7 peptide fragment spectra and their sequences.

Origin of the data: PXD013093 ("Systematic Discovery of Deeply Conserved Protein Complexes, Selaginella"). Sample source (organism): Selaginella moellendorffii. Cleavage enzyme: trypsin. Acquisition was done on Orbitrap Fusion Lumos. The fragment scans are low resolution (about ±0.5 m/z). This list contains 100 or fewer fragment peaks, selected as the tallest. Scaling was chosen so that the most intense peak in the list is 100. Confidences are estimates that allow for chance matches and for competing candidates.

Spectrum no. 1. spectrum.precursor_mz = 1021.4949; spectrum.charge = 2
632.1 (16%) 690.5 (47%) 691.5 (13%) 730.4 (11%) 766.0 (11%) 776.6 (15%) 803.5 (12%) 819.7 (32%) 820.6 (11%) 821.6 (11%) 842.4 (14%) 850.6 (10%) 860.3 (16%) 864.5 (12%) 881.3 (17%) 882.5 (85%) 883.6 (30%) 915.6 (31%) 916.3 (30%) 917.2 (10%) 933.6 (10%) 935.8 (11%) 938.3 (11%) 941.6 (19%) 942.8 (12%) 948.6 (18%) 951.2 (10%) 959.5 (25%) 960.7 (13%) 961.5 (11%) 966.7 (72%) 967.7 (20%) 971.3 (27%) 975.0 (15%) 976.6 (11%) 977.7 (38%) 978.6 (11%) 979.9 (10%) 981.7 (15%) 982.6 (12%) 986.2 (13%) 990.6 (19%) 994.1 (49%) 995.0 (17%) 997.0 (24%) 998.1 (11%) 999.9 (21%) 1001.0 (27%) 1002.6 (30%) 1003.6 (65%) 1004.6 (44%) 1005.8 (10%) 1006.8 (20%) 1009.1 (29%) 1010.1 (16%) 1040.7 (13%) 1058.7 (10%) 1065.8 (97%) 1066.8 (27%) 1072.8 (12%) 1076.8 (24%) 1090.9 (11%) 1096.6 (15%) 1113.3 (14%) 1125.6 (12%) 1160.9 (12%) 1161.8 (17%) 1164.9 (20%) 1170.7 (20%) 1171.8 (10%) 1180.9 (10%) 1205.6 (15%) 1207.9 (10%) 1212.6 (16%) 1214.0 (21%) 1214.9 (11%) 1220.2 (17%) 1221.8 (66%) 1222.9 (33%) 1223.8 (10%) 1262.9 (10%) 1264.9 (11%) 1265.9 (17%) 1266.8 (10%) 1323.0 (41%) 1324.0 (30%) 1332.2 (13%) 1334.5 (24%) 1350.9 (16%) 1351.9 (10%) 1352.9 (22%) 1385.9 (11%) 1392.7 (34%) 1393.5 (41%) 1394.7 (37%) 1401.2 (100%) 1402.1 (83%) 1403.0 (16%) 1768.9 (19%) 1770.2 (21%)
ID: EMDSGSLTGVVFEPFAEVK (0.90)
Theoretical neutral mass: 2040.9714 Da
Explained intensity: 28%
Protein: Ferritin (SELMODRAFT_140576, D8QRS9)
Observed mass: 2040.975 Da
Ions assigned:
m/z 690.5: y6
m/z 691.5: y6 isotope
m/z 803.5: b8-H2O
m/z 819.7: y7
m/z 820.6: y7 isotope
m/z 821.6: b8
m/z 966.7: y8
m/z 967.7: y8 isotope
m/z 977.7: b10
m/z 978.6: b10 isotope
m/z 1058.7: b11-H2O
m/z 1065.8: y9
m/z 1066.8: y9 isotope
m/z 1076.8: b11
m/z 1164.9: y10
m/z 1221.8: y11
m/z 1222.9: y11 isotope
m/z 1323.0: y12
m/z 1324.0: y12 isotope
m/z 1352.9: b13

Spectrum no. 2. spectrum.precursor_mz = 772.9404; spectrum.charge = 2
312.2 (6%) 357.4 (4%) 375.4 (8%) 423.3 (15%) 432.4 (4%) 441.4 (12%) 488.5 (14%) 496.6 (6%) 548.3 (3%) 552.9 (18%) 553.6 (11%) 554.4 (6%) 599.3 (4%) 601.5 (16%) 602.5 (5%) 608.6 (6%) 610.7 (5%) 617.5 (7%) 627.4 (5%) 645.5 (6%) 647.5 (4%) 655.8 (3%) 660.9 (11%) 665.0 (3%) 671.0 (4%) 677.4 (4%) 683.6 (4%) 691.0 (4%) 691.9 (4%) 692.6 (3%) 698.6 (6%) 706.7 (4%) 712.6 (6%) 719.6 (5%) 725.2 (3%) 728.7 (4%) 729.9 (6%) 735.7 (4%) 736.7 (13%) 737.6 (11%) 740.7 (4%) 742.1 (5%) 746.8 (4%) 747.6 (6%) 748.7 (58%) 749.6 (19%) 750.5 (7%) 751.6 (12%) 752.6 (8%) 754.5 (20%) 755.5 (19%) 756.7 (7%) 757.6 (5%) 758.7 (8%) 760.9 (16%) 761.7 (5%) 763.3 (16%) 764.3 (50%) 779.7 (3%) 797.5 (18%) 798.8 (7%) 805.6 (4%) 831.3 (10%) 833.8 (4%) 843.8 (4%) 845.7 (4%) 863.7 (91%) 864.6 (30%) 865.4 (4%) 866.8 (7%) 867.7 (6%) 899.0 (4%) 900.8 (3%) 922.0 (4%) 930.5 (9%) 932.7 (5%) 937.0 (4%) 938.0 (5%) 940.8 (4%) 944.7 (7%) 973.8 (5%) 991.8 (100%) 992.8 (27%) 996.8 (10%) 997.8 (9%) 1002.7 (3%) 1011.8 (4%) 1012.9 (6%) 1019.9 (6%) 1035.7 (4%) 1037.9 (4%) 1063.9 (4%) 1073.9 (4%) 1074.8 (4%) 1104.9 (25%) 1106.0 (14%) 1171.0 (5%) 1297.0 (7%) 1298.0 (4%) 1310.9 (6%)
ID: [Gln->pyro-Glu]-QISEIKDFLLTVR (0.99)
Theoretical neutral mass: 1543.8610 Da
Explained intensity: 53%
Protein: 60S ribosomal protein L38 (SELMODRAFT_270247, D8QP43)
Observed mass: 1543.866 Da
Ions assigned:
m/z 312.2: b3
m/z 357.4: y3-H2O
m/z 375.4: y3
m/z 423.3: b4-H2O
m/z 441.4: b4
m/z 488.5: y4
m/z 552.9: y9++
m/z 601.5: y5
m/z 602.5: y5 isotope
m/z 748.7: y6
m/z 749.6: y6 isotope
m/z 764.3: precursor-H2O++
m/z 797.5: b7
m/z 845.7: y7-H2O
m/z 863.7: y7
m/z 864.6: y7 isotope
m/z 944.7: b8
m/z 973.8: y8-H2O
m/z 991.8: y8
m/z 992.8: y8 isotope
m/z 1104.9: y9
m/z 1106.0: y9 isotope

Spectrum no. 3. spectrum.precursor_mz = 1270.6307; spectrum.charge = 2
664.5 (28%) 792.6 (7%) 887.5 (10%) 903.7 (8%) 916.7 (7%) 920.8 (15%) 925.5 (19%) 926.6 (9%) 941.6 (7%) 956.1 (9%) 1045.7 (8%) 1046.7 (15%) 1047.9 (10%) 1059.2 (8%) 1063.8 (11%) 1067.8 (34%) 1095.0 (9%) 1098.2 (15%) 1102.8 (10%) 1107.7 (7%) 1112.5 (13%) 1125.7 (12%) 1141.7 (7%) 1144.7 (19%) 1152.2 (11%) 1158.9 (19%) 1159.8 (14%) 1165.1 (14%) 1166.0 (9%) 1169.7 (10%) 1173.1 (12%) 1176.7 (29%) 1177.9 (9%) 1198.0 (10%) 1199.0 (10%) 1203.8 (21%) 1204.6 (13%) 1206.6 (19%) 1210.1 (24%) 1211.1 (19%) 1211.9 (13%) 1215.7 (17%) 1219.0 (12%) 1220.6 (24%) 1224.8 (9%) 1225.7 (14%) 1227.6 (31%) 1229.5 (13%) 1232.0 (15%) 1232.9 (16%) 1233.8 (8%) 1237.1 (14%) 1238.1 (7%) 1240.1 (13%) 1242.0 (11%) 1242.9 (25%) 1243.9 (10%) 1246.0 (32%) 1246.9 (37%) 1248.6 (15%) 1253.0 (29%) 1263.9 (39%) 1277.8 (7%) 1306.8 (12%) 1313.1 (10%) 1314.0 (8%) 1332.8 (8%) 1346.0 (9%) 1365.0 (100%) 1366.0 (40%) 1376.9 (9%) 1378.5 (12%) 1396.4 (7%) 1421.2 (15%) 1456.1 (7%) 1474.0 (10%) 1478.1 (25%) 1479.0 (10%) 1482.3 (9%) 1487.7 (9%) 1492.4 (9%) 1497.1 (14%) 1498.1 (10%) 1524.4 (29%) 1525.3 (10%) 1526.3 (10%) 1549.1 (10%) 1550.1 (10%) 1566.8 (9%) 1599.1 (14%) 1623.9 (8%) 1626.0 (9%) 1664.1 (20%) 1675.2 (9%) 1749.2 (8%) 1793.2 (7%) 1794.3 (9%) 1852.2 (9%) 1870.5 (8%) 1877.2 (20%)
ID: NATNFSLEDALTPVFQQPSFASR (0.99)
Theoretical neutral mass: 2539.2343 Da
Explained intensity: 35%
Protein: Proteasome activator subunit 4 (SELMODRAFT_236562, D8TAL0)
Observed mass: 2539.247 Da
Ions assigned:
m/z 664.5: y6
m/z 792.6: y7
m/z 903.7: y8-NH3
m/z 920.8: y8
m/z 1045.7: b10-H2O
m/z 1046.7: b10-NH3
m/z 1047.9: b10-NH3 isotope
m/z 1063.8: b10
m/z 1067.8: y9
m/z 1158.9: b11-H2O
m/z 1246.9: y11-NH3
m/z 1263.9: y11
m/z 1277.8: b12
m/z 1365.0: y12
m/z 1366.0: y12 isotope
m/z 1456.1: b14-H2O
m/z 1474.0: b14
m/z 1478.1: y13
m/z 1479.0: y13 isotope
m/z 1549.1: y14
m/z 1550.1: y14 isotope
m/z 1664.1: y15
m/z 1749.2: b16
m/z 1793.2: y16
m/z 1794.3: y16 isotope
m/z 1877.2: b17

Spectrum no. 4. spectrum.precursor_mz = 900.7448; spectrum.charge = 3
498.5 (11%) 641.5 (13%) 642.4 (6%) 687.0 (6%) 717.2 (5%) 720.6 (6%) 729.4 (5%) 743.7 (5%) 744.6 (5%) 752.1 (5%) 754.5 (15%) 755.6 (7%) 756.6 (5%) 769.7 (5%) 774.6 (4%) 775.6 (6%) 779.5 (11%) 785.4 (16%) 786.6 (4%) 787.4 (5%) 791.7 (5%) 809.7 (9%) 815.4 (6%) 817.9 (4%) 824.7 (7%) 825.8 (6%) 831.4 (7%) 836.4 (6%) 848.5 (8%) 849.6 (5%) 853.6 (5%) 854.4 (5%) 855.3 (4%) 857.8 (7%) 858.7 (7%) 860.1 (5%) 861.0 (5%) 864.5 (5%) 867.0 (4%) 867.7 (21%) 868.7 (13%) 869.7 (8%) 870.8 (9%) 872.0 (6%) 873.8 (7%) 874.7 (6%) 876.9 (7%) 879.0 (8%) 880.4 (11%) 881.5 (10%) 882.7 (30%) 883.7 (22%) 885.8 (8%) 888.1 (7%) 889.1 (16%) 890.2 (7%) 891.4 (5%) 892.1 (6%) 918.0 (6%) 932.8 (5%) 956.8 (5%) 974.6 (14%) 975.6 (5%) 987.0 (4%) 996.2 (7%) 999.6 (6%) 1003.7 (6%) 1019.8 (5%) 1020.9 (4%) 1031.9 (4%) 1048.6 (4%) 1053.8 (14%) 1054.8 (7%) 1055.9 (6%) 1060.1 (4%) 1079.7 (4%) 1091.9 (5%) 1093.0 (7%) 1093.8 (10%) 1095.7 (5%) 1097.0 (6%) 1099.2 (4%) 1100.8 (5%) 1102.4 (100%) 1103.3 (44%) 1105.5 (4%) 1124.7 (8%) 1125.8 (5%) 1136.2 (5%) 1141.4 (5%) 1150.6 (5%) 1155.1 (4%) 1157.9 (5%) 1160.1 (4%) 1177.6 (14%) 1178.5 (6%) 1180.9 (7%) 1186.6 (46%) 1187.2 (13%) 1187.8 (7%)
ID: TDIPAPDM[Oxidation]GTNAQTM[Oxidation]AWILDEYSK (0.90)
Theoretical neutral mass: 2699.2095 Da
Explained intensity: 24%
Observed mass: 2699.213 Da
Ions assigned:
m/z 498.5: b5
m/z 641.5: y5
m/z 642.4: y5 isotope
m/z 754.5: y6
m/z 755.6: y6 isotope
m/z 867.7: y7
m/z 868.7: y7 isotope
m/z 1053.8: y8 or y18++
m/z 1102.4: y19++
m/z 1124.7: y9
m/z 1125.8: y9 isotope

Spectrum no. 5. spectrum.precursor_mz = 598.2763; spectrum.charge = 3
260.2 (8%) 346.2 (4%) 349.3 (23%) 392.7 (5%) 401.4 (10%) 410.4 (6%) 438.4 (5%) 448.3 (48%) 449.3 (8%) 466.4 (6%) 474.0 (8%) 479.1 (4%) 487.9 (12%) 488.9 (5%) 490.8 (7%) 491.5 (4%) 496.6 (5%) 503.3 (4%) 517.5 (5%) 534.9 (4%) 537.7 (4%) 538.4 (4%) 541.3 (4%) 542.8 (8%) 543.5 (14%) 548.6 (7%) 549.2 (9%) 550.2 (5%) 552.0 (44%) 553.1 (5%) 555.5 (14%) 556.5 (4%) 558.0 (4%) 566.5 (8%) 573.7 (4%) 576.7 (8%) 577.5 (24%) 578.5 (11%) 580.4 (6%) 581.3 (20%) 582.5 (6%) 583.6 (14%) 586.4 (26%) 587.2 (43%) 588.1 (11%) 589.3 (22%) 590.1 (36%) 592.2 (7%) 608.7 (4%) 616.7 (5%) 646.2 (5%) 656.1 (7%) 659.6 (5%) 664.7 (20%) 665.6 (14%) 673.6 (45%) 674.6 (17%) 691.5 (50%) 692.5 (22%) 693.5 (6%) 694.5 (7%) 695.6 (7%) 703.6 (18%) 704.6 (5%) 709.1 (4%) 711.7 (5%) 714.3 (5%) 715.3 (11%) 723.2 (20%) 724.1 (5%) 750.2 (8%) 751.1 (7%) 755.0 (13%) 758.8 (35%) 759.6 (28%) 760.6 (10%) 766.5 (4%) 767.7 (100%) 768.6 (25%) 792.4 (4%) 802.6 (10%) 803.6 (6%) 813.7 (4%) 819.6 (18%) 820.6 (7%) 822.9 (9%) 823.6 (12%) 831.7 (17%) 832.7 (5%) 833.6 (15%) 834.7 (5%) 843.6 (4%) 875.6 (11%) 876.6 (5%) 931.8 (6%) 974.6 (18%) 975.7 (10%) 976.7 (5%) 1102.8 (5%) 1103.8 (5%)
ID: MQQDKEDVQNEVSSR (0.99)
Theoretical neutral mass: 1791.8057 Da
Explained intensity: 43%
Observed mass: 1791.807 Da
Ions assigned:
m/z 260.2: b2
m/z 349.3: y3
m/z 410.4: y7++
m/z 448.3: y4
m/z 449.3: y4 isotope
m/z 487.9: b8++
m/z 503.3: b4
m/z 517.5: y9++
m/z 552.0: b9++
m/z 577.5: y5
m/z 578.5: y5 isotope
m/z 673.6: b11++
m/z 691.5: y6
m/z 692.5: y6 isotope
m/z 703.6: y12++
m/z 723.2: b12++
m/z 767.7: y13++
m/z 819.6: y7
m/z 820.6: y7 isotope
m/z 831.7: y14++
m/z 875.6: b7
m/z 876.6: b7 isotope
m/z 974.6: b8
m/z 975.7: b8 isotope
m/z 1102.8: b9

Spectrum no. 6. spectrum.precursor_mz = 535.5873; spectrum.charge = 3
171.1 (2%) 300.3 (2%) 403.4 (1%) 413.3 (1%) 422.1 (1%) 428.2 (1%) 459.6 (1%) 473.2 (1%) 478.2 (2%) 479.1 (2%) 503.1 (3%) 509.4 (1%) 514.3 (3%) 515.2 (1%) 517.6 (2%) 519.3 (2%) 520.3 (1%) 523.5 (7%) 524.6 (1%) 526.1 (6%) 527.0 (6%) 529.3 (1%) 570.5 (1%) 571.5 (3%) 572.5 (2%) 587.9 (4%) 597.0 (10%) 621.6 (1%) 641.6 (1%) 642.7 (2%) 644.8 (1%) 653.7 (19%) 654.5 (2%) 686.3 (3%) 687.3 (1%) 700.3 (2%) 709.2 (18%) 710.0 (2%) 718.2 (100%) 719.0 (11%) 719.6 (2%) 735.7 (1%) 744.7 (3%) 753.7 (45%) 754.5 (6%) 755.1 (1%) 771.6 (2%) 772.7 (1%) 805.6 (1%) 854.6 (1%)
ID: VAELEEEM[Oxidation]SSLHSK (0.99)
Theoretical neutral mass: 1603.7400 Da
Explained intensity: 71%
Protein: Uncharacterized protein (SELMODRAFT_425597, D8STM0)
Observed mass: 1603.740 Da
Ions assigned:
m/z 171.1: b2
m/z 523.5: y9-H2O++
m/z 571.5: y5
m/z 587.9: y10-H2O++
m/z 597.0: y10++
m/z 653.7: y11++
m/z 686.3: b12++
m/z 709.2: y12-H2O++
m/z 718.2: y12++
m/z 753.7: y13++

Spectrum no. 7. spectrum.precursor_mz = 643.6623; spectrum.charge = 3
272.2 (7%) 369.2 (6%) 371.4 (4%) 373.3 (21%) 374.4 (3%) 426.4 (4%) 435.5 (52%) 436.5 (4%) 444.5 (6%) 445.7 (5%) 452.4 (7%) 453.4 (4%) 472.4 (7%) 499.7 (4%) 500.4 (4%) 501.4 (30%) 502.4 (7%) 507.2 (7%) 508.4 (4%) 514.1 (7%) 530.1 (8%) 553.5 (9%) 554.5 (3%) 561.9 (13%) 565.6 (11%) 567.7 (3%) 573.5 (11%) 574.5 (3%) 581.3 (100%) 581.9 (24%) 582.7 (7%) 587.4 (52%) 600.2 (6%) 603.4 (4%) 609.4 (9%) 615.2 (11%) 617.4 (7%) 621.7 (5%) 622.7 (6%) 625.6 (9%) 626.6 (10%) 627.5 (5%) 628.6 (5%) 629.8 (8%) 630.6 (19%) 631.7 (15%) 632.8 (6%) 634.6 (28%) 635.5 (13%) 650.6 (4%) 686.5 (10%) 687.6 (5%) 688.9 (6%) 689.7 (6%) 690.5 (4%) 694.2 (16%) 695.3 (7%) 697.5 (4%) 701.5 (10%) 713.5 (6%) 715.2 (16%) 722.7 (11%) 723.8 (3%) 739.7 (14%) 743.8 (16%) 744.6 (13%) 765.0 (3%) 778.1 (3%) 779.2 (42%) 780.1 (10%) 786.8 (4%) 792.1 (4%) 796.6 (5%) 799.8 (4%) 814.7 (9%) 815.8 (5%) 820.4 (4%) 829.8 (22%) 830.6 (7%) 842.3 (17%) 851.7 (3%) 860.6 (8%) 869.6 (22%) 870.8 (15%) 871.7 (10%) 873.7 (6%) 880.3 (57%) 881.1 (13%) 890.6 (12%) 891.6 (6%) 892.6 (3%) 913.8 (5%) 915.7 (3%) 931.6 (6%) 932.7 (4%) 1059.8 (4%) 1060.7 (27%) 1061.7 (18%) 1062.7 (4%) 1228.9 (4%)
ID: AVPALTSGYAEPAAEGATPR (0.99)
Theoretical neutral mass: 1927.9640 Da
Explained intensity: 39%
Protein: H(+)-transporting two-sector ATPase (atp8, F2YIA4)
Observed mass: 1927.965 Da
Ions assigned:
m/z 373.3: y3
m/z 374.4: y3 isotope
m/z 426.4: y4-H2O
m/z 435.5: y9++
m/z 444.5: y4
m/z 452.4: b5
m/z 501.4: y5
m/z 502.4: y5 isotope
m/z 553.5: b6
m/z 554.5: b6 isotope
m/z 615.2: b13++
m/z 630.6: y6
m/z 697.5: b8
m/z 701.5: y7
m/z 715.2: b15++
m/z 739.7: y15++
m/z 743.8: b16++
m/z 779.2: b17++
m/z 829.8: b18++
m/z 860.6: b9
m/z 869.6: y9
m/z 880.3: y18++
m/z 931.6: b10
m/z 932.7: b10 isotope
m/z 1060.7: b11
m/z 1061.7: b11 isotope
m/z 1228.9: b13